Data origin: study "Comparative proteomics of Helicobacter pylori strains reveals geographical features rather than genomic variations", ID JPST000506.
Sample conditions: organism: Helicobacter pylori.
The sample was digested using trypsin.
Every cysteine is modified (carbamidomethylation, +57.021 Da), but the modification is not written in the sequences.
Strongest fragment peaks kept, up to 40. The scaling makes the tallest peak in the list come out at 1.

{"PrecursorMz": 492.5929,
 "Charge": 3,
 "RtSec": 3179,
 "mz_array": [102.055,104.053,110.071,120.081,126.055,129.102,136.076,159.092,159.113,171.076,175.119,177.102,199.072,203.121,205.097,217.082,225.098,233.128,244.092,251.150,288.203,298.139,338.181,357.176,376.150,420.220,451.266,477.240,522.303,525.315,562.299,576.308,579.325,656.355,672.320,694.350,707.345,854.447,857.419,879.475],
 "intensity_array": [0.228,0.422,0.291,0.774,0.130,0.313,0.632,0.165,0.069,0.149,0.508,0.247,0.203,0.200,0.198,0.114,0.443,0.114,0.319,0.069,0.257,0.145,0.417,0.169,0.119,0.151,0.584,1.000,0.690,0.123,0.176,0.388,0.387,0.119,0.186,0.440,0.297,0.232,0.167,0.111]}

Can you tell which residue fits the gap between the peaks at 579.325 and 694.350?
Difference 115.025, in line with aspartate (D) (residue mass 115.027).

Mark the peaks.
175.119: y(1) +R | 288.203: y(2) +L | 579.325: y(4) +QY | 694.350: y(5) +D | 857.419: y(6) +Y | 225.098: b(2) +SH | 338.181: b(3) +L | 451.266: b(4) +I | 522.303: b(5) +A | 562.299: y(4)-NH3 | 251.150: internal HL | 376.150: internal PYD | 110.071: imm H | 136.076: imm Y

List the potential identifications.
SHLIAPYDQYLR
Confidence: near certain
Other contenders: none in contention
Apparently also in the isolation window: NEISEVVMVGGSTR [z=3] - 244.092: b(2) | 357.176: b(3) | 420.220: y(4) | 477.240: y(5) | 576.308: y(6) | 672.320: b(6) | 707.345: y(7)